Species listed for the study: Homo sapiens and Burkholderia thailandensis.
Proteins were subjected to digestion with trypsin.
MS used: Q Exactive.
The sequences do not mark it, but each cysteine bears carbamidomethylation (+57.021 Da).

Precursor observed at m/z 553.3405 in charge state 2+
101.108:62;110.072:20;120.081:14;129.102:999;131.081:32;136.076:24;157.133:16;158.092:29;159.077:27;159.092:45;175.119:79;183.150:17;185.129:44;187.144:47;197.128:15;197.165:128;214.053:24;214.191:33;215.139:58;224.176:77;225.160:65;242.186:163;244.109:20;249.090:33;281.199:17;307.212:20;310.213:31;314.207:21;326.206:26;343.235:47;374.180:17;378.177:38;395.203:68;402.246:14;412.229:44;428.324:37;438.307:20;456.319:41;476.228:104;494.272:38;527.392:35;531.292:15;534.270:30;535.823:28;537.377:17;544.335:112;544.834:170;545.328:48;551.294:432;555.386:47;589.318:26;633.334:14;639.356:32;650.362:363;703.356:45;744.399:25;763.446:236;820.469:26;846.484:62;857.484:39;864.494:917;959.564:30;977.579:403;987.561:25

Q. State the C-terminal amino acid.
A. R (arginine).

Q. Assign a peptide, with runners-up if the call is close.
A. KLTLVGVGYR
Est. probability: 0.99

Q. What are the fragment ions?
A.
- 101.108: a1
- 136.076: Imm-Y
- 158.092: y1-NH3
- 175.119: y1
- 187.144: internal LT-CO
- 197.128: internal LT-H2O
- 214.191: a2
- 215.139: internal LT
- 224.176: b2-H2O
- 225.160: b2-NH3
- 242.186: b2
- 314.207: internal TLV
- 326.206: b3-NH3
- 343.235: b3
- 378.177: y3-NH3
- 395.203: y3
- 428.324: a4
- 438.307: b4-H2O
- 456.319: b4
- 494.272: y4
- 527.392: a5
- 534.270: y5-NH3
- 537.377: b5-H2O
- 544.335: precursor-H2O++
- 551.294: y5
- 555.386: b5
- 633.334: y6-NH3
- 650.362: y6
- 763.446: y7
- 846.484: y8-H2O
- 864.494: y8
- 959.564: y9-H2O
- 977.579: y9

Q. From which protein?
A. Large ribosomal subunit protein uL6 (rplF, Q2SU42, Burkholderia thailandensis), residues 85 to 94.